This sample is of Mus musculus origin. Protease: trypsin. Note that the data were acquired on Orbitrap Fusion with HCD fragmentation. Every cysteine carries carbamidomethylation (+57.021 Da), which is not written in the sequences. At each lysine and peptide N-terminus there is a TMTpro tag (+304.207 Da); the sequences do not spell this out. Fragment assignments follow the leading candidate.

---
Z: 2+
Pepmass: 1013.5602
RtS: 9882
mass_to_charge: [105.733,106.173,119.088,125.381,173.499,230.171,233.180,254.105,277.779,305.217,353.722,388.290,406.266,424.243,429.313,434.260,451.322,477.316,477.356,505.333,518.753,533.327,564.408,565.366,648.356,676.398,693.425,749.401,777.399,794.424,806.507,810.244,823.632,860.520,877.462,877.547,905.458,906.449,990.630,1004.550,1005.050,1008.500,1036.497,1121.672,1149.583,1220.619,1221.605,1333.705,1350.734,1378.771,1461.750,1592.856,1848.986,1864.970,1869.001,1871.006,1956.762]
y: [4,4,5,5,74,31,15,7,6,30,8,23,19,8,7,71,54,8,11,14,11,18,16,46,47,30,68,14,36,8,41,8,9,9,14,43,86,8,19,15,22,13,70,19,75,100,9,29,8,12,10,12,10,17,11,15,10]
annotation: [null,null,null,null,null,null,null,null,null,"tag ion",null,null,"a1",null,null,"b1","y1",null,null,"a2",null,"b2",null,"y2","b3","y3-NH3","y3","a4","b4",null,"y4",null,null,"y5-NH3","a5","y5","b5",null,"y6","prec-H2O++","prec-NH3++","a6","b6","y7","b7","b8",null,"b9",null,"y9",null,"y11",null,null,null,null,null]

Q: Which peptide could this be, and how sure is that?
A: EVDEQMLAIQNK
Confidence: 0.99

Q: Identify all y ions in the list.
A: y1, y2, y3, y4, y5, y6, y7, y9 and y11.

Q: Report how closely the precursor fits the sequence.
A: m/z calculated: 1013.5604. Resulting error: -0.2 ppm.

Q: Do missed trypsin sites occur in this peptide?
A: It has none.

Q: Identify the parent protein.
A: Tubulin beta-6 chain (Tubb6, Q922F4), residues 325 to 336.